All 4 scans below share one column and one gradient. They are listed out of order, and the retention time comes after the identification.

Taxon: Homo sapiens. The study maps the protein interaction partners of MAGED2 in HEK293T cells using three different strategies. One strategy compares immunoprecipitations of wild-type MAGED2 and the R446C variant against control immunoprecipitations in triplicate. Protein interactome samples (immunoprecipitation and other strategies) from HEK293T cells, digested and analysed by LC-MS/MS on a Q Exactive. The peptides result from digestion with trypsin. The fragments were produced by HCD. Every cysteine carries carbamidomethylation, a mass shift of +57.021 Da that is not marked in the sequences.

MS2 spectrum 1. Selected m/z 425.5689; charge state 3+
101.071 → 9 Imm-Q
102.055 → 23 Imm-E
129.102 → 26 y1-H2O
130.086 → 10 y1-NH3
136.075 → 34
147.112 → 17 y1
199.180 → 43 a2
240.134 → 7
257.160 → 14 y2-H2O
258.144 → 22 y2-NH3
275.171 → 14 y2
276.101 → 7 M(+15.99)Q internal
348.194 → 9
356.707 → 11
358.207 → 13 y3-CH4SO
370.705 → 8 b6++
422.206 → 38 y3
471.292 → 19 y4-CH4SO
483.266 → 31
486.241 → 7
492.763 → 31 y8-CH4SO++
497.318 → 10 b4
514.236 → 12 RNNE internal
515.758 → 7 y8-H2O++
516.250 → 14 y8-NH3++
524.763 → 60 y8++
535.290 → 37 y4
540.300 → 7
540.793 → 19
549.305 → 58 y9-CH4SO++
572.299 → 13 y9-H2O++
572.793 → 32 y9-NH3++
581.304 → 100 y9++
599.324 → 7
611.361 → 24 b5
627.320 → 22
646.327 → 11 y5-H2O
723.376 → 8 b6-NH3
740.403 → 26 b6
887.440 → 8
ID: IIRNNELM(+15.99)QK
Chance of being right: 0.99
RT (min): 15.5

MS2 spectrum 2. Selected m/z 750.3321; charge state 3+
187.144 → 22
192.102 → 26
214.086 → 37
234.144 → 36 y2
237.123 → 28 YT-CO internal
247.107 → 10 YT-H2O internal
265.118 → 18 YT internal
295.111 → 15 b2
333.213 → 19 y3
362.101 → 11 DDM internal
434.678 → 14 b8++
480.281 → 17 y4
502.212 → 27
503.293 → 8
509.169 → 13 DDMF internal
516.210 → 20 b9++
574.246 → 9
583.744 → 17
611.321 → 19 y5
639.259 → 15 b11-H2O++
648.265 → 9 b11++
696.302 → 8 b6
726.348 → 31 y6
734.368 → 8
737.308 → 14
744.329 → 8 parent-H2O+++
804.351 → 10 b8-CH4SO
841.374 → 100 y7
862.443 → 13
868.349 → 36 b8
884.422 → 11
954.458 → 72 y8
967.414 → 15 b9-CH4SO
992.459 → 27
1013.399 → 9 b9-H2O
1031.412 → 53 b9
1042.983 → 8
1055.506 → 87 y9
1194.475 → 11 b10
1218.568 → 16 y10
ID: FM(+15.99)GKTDGDYYTLDDMFVSK
Chance of being right: 0.99
RT (min): 32.0

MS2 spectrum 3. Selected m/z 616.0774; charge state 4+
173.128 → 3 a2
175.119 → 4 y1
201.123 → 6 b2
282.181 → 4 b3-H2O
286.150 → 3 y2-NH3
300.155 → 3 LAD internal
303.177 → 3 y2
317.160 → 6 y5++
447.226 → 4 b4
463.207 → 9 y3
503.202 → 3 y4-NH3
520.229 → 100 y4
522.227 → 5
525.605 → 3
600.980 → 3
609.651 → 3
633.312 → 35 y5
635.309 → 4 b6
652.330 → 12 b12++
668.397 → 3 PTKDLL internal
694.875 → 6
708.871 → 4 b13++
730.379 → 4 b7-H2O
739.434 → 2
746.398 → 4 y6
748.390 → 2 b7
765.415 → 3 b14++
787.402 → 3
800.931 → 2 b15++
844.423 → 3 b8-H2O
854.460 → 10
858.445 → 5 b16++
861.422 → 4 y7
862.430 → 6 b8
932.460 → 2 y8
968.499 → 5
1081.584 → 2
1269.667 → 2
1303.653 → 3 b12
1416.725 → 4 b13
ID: VTVM(+15.99)STINPTKDLLADLIGCQR
Chance of being right: 0.99
RT (min): 37.9

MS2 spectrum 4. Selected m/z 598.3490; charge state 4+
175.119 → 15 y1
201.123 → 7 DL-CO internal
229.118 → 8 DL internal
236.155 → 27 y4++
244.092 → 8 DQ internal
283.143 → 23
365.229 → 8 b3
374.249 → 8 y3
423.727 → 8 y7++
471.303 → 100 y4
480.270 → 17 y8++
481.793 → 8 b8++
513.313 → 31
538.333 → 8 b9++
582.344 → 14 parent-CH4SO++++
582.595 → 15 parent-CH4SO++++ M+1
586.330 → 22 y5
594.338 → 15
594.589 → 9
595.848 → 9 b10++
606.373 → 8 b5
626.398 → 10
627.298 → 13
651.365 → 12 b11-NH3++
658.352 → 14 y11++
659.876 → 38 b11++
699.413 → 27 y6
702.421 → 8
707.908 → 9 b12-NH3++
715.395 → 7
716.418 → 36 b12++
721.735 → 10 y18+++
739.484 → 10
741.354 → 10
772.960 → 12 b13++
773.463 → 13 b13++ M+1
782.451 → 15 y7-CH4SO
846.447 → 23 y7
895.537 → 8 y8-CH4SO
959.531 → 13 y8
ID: KVHQLKDLLDQILM(+15.99)LDPAKR
Chance of being right: 0.99
RT (min): 40.4